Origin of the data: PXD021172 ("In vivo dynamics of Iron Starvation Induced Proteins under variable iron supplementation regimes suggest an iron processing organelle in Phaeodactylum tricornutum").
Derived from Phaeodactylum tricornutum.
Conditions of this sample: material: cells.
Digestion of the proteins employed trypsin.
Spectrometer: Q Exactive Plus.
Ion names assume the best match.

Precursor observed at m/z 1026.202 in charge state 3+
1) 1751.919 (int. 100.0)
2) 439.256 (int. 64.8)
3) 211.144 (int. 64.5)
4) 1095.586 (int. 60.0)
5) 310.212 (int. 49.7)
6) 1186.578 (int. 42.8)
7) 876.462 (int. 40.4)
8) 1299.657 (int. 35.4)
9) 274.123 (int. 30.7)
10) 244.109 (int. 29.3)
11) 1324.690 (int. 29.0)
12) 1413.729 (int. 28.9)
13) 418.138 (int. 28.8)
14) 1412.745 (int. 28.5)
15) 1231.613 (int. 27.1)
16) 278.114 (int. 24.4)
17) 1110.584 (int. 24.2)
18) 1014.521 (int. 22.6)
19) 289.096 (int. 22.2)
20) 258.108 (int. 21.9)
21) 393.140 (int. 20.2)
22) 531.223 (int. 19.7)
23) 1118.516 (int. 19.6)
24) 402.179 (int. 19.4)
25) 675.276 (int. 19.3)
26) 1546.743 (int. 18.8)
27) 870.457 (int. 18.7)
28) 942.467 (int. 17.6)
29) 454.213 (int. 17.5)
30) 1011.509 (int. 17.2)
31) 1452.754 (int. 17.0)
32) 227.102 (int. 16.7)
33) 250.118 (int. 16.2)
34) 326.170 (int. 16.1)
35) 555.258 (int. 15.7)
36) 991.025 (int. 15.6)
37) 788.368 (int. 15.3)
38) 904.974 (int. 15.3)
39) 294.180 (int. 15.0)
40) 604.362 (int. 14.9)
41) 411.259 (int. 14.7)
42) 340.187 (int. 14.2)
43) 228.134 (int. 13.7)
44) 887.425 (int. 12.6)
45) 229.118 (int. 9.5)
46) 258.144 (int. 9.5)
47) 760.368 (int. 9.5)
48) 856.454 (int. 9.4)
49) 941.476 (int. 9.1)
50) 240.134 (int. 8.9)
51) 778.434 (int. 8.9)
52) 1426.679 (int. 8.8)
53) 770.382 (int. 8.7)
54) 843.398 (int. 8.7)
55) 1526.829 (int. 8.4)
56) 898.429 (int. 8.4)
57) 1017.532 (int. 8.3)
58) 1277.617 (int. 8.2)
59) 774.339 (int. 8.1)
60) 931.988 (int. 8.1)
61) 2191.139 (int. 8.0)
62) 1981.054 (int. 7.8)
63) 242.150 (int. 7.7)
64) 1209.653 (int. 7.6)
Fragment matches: 604.362 = y6 | 856.454 = y8 | 1014.521 = y10 | 1186.578 = y11 | 1299.657 = y12 | 1412.745 = y13 | 1751.919 = y16 | 876.462 = y16^2 | 1095.586 = y20^2 | 274.123 = b2 | 402.179 = b3 | 531.223 = b4 | 675.276 = b6 | 788.368 = b7 | 887.425 = b8 | 931.988 = y17-H2O^2 | 760.368 = a7 | 240.134 = internal SGL-H2O | 258.144 = internal SGL | 310.212 = internal LVP | 326.170 = internal VEP | 340.187 = internal PEI | 418.138 = internal C(cam)QE | 439.256 = internal PIVE
Interpretation: IC(cam)QESGLVPIVEPEILID(cam)GTHDLATTAK
Est. probability: 40%
Precursor neutral mass: 3075.584 Da